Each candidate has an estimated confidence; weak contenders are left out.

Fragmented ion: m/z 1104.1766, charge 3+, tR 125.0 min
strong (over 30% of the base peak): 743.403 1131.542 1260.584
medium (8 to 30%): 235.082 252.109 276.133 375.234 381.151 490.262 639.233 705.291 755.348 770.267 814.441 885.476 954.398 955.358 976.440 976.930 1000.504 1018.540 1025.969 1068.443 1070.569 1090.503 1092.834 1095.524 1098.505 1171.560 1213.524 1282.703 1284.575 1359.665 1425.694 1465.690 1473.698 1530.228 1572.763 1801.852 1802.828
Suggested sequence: NHEEEMLALRGQTGGDVNVEMDAAPGVDLSR
Reliability: 70%
Other contenders: NHEEEMNALRGQ[+0.9840]VGGDVNVEMDAAPGVDLSR 10%; NHEEEMNALR[+0.9840]GQVGGDVNVEMDAAPGVDLSR 5%
Precursor neutral mass: 3309.508 Da
Annotated peaks for the first candidate: b(2)-NH3 235.082, b(2) 252.109, y(3) 375.234, b(3) 381.151, y(4) 490.262, b(5) 639.233, y(7) 743.403, y(8) 814.441, y(9) 885.476, b(8) 954.398, b(18)^2+ 976.440, y(10) 1000.504, b(20)^2+ 1090.503, p-NH3^3+ 1098.505, y(11) 1131.542, y(12) 1260.584, b(24)^2+ 1284.575, y(13) 1359.665, y(28)^2+ 1465.690, y(14) 1473.698, y(29)^2+ 1530.228, y(15) 1572.763, y(18) 1801.852

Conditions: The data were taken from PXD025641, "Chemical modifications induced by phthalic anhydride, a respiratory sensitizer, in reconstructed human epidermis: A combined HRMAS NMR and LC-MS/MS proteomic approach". The biological material was derived from Homo sapiens. Digestion enzyme: trypsin. Data were collected on Q Exactive HF.